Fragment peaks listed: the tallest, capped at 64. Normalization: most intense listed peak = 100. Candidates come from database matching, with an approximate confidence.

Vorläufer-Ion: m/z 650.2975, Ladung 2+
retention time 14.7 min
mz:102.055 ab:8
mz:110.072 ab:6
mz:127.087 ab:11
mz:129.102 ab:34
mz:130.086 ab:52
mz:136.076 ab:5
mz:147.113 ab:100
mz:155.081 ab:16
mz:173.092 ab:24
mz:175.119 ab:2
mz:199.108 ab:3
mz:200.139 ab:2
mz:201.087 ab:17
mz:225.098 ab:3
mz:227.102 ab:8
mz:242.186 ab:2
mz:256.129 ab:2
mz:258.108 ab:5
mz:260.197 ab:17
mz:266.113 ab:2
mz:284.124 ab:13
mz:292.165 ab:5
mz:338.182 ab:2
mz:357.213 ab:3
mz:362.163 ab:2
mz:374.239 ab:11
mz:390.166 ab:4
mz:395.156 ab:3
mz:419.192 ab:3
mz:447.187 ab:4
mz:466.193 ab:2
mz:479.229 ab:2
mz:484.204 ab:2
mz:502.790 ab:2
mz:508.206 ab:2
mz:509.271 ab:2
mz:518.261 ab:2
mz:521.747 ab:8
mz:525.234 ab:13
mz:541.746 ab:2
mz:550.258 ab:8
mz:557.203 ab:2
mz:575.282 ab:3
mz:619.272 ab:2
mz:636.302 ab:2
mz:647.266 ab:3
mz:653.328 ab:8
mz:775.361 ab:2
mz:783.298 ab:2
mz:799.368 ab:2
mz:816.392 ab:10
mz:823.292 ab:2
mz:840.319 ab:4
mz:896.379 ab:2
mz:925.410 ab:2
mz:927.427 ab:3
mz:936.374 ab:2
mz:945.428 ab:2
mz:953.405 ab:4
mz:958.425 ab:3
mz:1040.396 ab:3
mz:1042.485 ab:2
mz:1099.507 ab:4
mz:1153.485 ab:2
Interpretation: AEGPEYKC(triox)NIK - 0.90
PTMs: trioxidation on C8
Chemical formula: C54H86N14O21S
Precursor mass error: -0.6 ppm
Matched intensity: 89%
Backbone bonds with an ion: 9 of 10
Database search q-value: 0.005
Organism: Acetivibrio thermocellus
Measured neutral mass: 1298.580 Da
Residues the ladder does not order: A1-E2
Marked peaks:
102.055 imm E
127.087 GP-CO internal
129.102 y1-H2O
130.086 y1-NH3
136.076 imm Y
147.113 y1
155.081 GP internal
173.092 a2
199.108 PE-CO internal
201.087 b2
227.102 PE internal
242.186 y2-H2O
258.108 b3
260.197 y2
266.113 EGP-H2O internal
284.124 EGP internal
292.165 YK internal
357.213 y3-NH3
374.239 y3
390.166 PEY internal
447.187 GPEY internal
466.193 b5-H2O
484.204 b5
508.206 y4-NH3
518.261 PEYK internal
521.747 y8++
525.234 y4
541.746 y9-NH3++
550.258 y9++
557.203 YKC(triox)N internal
619.272 a6
636.302 y5-NH3
647.266 b6
653.328 y5
775.361 b7
783.298 PEYKC(triox)N internal
799.368 y6-NH3
816.392 y6
927.427 y7-H2O
945.428 y7
1040.396 b9
1042.485 y8
1099.507 y9
1153.485 b10

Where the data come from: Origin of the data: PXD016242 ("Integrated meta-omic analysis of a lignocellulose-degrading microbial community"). Recorded for this sample: organism: SEM1b microbial consortium (Ruminiclostridium thermocellum, Coprothermobacter proteolyticus, Methanothermobacter thermautotrophicus and others); material: cells from culture; medium: spruce cellulose medium; time: 23 h. The protein sample was treated with trypsin for digestion. Acquired on Q Exactive with HCD.